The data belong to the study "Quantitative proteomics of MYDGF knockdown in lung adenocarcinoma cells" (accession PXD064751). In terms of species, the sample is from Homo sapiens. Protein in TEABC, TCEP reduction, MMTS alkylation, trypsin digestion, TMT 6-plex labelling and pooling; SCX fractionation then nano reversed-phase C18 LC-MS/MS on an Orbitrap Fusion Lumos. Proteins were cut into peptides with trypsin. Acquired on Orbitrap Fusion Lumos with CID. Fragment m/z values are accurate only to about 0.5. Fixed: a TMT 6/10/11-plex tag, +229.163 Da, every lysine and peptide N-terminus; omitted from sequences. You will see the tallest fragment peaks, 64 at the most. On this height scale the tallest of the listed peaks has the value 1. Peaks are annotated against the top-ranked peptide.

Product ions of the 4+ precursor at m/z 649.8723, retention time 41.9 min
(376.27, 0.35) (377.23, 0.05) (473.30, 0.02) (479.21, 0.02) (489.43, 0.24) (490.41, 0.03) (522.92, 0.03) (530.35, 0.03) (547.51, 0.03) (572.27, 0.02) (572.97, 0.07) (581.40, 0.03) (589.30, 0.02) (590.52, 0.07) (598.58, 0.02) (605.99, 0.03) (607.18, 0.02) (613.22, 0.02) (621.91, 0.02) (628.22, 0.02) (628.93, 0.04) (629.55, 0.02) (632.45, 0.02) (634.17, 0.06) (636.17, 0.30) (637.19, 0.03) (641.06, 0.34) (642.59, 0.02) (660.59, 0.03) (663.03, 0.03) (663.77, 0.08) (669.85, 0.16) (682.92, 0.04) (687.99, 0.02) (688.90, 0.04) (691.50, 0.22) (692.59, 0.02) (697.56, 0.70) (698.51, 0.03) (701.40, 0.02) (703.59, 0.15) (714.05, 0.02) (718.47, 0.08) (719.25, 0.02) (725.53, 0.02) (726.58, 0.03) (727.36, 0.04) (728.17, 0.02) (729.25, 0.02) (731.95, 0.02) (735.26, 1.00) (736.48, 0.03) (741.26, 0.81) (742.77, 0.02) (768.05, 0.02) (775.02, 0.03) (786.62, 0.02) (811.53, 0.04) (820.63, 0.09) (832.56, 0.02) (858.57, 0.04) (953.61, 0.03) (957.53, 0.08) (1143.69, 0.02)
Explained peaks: y1 at 376.27; y2 at 489.43; y4 at 691.50; y9^2 at 820.63; b7 at 957.53; y3 at 590.52; y1 iso1 at 377.23; b6 at 858.57; y2 iso1 at 490.41; b11^2 at 775.02; b12^2 at 953.61; b8 at 1143.69; y4 iso1 at 692.59
Sequences that fit:
  LAEISDVWEEM(+15.99)KTTLK (almost certain, 99%)
Theoretical neutral mass: 2595.4438 Da; Bond coverage: 8 of 15; Neutral mass: 2595.460 Da; Order taken from the database: L1-D6, E9-M11